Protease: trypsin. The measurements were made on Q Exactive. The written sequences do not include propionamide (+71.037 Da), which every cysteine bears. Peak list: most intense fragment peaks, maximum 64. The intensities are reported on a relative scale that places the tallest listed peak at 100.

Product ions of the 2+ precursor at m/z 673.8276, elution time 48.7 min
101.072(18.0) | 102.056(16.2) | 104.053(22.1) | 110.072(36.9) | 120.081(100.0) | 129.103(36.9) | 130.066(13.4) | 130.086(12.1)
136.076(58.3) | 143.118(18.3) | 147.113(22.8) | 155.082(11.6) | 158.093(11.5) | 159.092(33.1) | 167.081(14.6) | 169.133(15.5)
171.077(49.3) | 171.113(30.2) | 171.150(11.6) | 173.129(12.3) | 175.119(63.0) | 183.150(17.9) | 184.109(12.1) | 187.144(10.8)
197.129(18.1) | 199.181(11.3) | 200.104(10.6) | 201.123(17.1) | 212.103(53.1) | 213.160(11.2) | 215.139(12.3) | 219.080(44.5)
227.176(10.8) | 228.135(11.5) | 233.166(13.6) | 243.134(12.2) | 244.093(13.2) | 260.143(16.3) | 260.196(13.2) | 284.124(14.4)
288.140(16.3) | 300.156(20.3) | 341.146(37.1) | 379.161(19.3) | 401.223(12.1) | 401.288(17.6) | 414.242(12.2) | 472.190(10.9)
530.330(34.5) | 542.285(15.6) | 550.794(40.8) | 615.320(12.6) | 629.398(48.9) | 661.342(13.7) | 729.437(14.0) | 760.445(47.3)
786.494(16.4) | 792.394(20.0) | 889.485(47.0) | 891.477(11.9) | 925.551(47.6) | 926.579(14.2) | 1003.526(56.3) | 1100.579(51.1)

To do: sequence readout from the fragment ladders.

Neutral mass 1345.641 Da (precursor m/z 673.8276, 2+).

Start at 19.018 (water plus a proton) and follow the y series from the C-terminus:
y1 175.119: +156.101 = R
y3 401.288: +226.169 = possibly L/I + L/I
y4 530.330: +129.042 = E
y5 629.398: +99.068 = V
y6 760.445: +131.047 = M
y7 889.485: +129.040 = E
y8 1003.526: +114.041 = N
y9 1100.579: +97.053 = P
MH+ minus the last y ion: 246.07 = a mass that would fit D + M

These singly charged ions give only part of the sequence: [gap 246.07]PNEMVE[gap 226.169]R.

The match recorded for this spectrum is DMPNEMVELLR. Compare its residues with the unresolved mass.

246.07 Da is DM, whose residues add up to 246.067.
226.169 Da is LL, whose residues add up to 226.168.
Total: 1345.637 Da calculated, 1345.641 Da from the precursor.

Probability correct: 0.99
Ions assigned: 175.12 y1 | 1003.53 y8 | 1100.58 y9 | 629.40 y5 | 760.45 y6 | 889.49 y7 | 219.08 a2 | 550.79 y9^2+ | 341.15 internal PNE | 530.33 y4 | 104.05 M immonium | 401.29 y3 | 102.06 E immonium | 542.29 y9-NH3^2+ | 158.09 y1-NH3 | 472.19 internal MPNE